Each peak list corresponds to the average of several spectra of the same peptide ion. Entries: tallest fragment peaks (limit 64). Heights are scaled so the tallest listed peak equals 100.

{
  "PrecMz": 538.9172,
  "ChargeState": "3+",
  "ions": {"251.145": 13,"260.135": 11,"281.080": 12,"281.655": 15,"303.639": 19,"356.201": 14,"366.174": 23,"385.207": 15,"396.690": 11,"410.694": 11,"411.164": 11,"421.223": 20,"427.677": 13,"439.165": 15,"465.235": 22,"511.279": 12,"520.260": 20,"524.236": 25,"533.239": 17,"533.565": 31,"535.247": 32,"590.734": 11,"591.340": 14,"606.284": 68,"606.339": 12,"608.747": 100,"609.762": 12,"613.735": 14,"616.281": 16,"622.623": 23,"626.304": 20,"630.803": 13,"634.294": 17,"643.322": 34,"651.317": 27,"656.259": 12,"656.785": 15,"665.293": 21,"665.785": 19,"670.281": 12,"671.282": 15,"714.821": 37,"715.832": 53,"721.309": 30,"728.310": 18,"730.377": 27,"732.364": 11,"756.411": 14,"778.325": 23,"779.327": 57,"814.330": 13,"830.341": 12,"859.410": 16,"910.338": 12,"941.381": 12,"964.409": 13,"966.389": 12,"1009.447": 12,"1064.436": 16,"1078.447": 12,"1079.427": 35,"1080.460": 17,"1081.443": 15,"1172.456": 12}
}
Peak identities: 303.639 (y5++), 366.174 (int LHD), 439.165 (int HDW), 465.235 (int VLHD), 533.239 (prec-NH3+++), 533.565 (prec-NH3+++ isotope), 535.247 (y4), 606.284 (y5), 608.747 (y10++), 651.317 (b5), 656.785 (y11-NH3++), 665.293 (y11++), 665.785 (y11++ isotope), 714.821 (y12++), 721.309 (y6), 778.325 (y7), 964.409 (y8), 1009.447 (b8), 1079.427 (y9), 1080.460 (b9)
Putative peptide: WVLHDWGDAEC(+57.02)VK
Certainty: very strong, 99%
Modified residues: carbamidomethylation on C11; Monoisotopic mass: 1613.7297 Da; Backbone bonds with an ion: 9 of 12

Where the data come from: Sample: Zea mays. Which fragmentation method? CID.